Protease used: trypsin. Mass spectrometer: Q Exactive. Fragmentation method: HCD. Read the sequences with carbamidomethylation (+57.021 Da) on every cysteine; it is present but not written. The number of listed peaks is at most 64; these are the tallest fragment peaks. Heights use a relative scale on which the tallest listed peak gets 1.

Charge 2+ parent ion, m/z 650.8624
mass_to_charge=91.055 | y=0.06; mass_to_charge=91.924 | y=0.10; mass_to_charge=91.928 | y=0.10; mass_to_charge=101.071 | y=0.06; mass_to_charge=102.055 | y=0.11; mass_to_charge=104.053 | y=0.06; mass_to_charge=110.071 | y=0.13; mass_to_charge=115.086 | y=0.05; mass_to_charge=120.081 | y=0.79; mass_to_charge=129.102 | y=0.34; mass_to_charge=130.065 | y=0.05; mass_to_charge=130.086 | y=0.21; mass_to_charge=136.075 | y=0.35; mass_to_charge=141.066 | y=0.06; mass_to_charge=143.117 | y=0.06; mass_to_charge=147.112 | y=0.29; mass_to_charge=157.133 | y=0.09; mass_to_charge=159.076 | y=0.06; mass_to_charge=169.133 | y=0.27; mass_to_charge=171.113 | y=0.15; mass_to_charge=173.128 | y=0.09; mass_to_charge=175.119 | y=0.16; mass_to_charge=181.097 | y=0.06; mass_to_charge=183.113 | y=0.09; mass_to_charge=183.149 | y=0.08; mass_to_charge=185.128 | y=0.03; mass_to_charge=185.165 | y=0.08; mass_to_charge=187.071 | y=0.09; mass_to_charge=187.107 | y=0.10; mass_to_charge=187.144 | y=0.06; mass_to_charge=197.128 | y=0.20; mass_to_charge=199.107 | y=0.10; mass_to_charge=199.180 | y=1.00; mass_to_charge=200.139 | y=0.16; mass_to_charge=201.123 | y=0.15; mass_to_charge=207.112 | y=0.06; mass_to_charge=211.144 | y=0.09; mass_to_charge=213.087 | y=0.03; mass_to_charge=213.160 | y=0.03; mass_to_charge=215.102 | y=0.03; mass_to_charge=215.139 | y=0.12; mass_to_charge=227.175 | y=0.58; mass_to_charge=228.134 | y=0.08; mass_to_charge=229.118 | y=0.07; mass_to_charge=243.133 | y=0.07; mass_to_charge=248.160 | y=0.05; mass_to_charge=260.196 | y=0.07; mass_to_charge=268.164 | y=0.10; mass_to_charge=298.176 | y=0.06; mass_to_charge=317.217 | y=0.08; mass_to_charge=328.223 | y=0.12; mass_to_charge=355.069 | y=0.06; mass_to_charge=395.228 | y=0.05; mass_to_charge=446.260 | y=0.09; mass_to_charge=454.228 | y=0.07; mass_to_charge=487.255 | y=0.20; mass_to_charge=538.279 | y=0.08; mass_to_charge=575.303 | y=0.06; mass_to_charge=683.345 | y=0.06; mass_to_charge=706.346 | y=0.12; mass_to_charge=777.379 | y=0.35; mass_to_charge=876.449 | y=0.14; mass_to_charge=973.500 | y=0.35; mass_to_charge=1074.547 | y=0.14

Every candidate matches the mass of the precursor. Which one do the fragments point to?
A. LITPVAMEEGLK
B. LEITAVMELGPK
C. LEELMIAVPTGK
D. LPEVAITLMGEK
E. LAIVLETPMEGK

A fits best. Number of matched b and y ions: 13 for A, 2 for B, 2 for C, 2 for D and 2 for E.

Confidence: 99%
Annotation: immonium E at 102.055, immonium M at 104.053, y1-H2O at 129.102, y1-NH3 at 130.086, int(VA-CO) at 143.117, y1 at 147.112, int(EG-CO) at 159.076, int(PV-CO) at 169.133, int(VA) at 171.113, int(TP-H2O) at 181.097, int(EG) at 187.071, int(IT-CO) at 187.144, int(PV) at 197.128, int(TP) at 199.107, a2 at 199.180, int(IT) at 215.139, b2 at 227.175, y2 at 260.196, int(PVA) at 268.164, int(TPV) at 298.176, y3 at 317.217, b3 at 328.223, y4 at 446.260, y9++ at 487.255, y5 at 575.303, y6 at 706.346, y7 at 777.379, y8 at 876.449, y9 at 973.500, y10 at 1074.547